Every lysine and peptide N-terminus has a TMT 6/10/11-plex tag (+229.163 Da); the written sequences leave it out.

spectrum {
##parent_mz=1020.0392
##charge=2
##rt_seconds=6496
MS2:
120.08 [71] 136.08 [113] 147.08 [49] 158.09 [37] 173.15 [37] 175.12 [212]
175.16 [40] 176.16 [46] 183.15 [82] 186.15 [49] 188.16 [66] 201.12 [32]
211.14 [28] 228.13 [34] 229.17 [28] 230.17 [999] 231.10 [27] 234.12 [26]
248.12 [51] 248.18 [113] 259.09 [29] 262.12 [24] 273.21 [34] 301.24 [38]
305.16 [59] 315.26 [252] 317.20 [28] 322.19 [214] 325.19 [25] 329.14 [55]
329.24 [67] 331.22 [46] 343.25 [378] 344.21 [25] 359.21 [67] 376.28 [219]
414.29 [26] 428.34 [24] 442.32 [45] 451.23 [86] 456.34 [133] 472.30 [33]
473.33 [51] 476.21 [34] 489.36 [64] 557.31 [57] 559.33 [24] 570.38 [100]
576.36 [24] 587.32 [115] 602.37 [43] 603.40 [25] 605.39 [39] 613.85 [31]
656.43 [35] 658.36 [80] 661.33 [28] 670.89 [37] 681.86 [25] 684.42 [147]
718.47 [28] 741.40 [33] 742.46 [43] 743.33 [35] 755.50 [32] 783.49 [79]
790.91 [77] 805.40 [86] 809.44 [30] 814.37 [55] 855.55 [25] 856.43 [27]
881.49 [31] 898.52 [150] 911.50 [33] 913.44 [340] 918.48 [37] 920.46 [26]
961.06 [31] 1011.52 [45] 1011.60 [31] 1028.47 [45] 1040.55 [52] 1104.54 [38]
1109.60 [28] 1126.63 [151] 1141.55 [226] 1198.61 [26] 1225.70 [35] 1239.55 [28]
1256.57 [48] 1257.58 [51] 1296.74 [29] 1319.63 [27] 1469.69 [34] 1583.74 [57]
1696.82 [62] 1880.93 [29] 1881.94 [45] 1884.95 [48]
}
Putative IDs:
- IINNVDIDVAYEEFR, probability 99%
Modified residues: only the fixed ones
Elemental formula: C89[13C]4H144N21[15N]O29
Calculated monoisotopic mass: 2038.0574 Da
Error: +3.2 ppm
Explained intensity: 63%
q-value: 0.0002
From protein: Guanylate kinase (oya, Q9VTB3)
Location: 199-213
Precursor neutral mass: 2038.064 Da
Ions assigned: y1 (175.12), y2 (322.19), y3 (451.23), y5 (743.33), y6 (814.37), y7 (913.44), y8 (1028.47), y9 (1141.55), y10 (1256.57), y12 (1469.69), y13 (1583.74), y14 (1696.82), b1 (343.25), b2 (456.34), b3 (570.38), b4 (684.42), b5 (783.49), b6 (898.52), b7 (1011.60), b8 (1126.63), b9 (1225.70), b10 (1296.74), y1-NH3 (158.09), y2-NH3 (305.16), y10-NH3 (1239.55), b6-NH3 (881.49), b8-NH3 (1109.60), a1 (315.26), a2 (428.34), a4 (656.43), a5 (755.50), parent-NH3++ (1011.52), internal-IN (228.13), internal-EE-CO (231.10), internal-EE (259.09), internal-NVD (329.14), Imm-F (120.08), Imm-Y (136.08), whole tag (230.17), y10 M+1 (1257.58)

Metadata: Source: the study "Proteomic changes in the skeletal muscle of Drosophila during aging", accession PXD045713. The sample is from Drosophila melanogaster. Sample details: run type: fraction series; strain: w1118; material: thorax (skeletal muscle), male; mixed conditions: age 1 week and 8 weeks; fraction: 14. The proteins underwent trypsin digestion. Instrument used: Orbitrap Fusion. Fragmentation used: HCD.